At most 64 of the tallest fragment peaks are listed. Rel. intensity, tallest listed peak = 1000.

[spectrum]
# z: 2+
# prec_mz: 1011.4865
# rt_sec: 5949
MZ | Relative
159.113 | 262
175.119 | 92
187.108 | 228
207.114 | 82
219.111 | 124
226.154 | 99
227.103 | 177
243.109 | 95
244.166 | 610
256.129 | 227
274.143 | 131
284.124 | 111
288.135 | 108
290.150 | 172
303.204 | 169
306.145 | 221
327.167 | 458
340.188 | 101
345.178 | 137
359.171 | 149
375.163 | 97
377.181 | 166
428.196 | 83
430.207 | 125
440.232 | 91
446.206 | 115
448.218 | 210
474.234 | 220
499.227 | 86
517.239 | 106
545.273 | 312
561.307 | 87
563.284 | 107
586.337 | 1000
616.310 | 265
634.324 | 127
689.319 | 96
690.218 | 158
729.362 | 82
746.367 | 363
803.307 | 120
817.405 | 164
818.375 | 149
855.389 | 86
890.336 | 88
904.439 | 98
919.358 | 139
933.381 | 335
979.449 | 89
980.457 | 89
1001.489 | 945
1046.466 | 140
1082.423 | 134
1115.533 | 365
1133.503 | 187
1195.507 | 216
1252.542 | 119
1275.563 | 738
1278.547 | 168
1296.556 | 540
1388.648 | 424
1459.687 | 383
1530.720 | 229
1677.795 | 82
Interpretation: SVSAFAAIC[Carbamidomethyl]NPSAC[Carbamidomethyl]PWGVK, probability 0.99
Elemental formula: C89H136N24O26S2
Theoretical neutral mass: 2020.9499 Da
Error: +4.2 ppm
Matched intensity: 61%
Bonds covered: 14 of 18
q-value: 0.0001
Order not fixed by the main ion series: S1-V2, P15-W16, G17-K19
Matched peaks: 159.113 a2, 187.108 b2, 219.111 internal AF, 256.129 b3-H2O, 274.143 b3, 288.135 internal SAF-H2O, 290.150 internal AFA, 303.204 y3, 306.145 internal SAF, 327.167 b4-H2O, 345.178 b4, 377.181 internal SAFA, 440.232 internal PWGV, 474.234 b5-H2O, 545.273 b6-H2O, 563.284 b6, 586.337 y5, 616.310 b7-H2O, 634.324 b7, 746.367 y6, 817.405 y7, 904.439 y8, 1001.489 y9, 1115.533 y10, 1275.563 y11, 1388.648 y12, 1459.687 y13, 1530.720 y14, 1677.795 y15
Likely interfering peptide: MSGEQRDDYLTPEGLVDKPELYAAAYSLNEENSDPK (4+, m/z 1011.97): 244.166 y2, 919.358 b8, 1082.423 b9, 1195.507 b10, 1296.556 b11

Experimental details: Sample origin: Bombyx mori. Peptides were produced with trypsin as the protease. These are HCD spectra acquired on Orbitrap Exploris 480.